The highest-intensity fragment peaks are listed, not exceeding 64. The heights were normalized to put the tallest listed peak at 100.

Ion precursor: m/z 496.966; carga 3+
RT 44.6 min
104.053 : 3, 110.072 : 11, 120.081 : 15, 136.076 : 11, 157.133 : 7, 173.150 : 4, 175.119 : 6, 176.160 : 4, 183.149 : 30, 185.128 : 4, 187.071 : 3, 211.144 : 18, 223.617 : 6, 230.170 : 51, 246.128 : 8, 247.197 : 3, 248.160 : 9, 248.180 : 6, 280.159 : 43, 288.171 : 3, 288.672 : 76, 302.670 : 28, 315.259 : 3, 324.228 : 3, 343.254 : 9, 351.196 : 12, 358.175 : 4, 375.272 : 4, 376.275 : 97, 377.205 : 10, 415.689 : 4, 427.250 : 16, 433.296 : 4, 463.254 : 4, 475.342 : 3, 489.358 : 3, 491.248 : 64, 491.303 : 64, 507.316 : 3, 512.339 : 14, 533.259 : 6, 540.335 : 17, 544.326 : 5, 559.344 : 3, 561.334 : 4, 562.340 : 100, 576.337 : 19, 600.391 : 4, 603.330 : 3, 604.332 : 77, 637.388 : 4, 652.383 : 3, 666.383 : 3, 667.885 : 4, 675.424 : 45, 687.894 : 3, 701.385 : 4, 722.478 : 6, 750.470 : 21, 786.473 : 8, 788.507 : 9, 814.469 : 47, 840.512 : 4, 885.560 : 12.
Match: [+229.1629]-M[+15.9949]NIPLLADK[+229.1629]
Posterior probability: 99%
Elemental formula: C61[13C]8H119N13[15N]2O18S
Calculated monoisotopic mass: 1487.8787 Da
Backbone bonds with an ion: 8 of 8
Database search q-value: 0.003
From protein: thioredoxin-dependent peroxiredoxin (Prx, A0A7G3S0M2)
Order not fixed by the main ion series: none
Explained peaks:
y_3	562.34
y_1	376.28
b_3	604.33
b_2	491.25
y_2	491.30
intact tag	230.17
b_5	814.47
y_4	675.42
int IP-CO	183.15
b_5-CH4SO	750.47
a_3	576.34
int IP	211.14
b_3-CH4SO	540.34
b_2-CH4SO	427.25
y_6	885.56
b_1	377.21
y_5	788.51
a_5	786.47
int LA-CO	157.13
y_3-H2O	544.33
int LA	185.13
a_2	463.25
b_4-CH4SO	637.39
b_4	701.39
M immonium	104.05
int IPL	324.23
int AD	187.07

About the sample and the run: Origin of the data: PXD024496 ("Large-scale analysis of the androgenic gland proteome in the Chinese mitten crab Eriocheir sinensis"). organism=Eriocheir sinensis. Conditions of this sample: material: androgenic gland. Digestion was done with trypsin. Mass spectrometer Q Exactive HF, fragmentation HCD.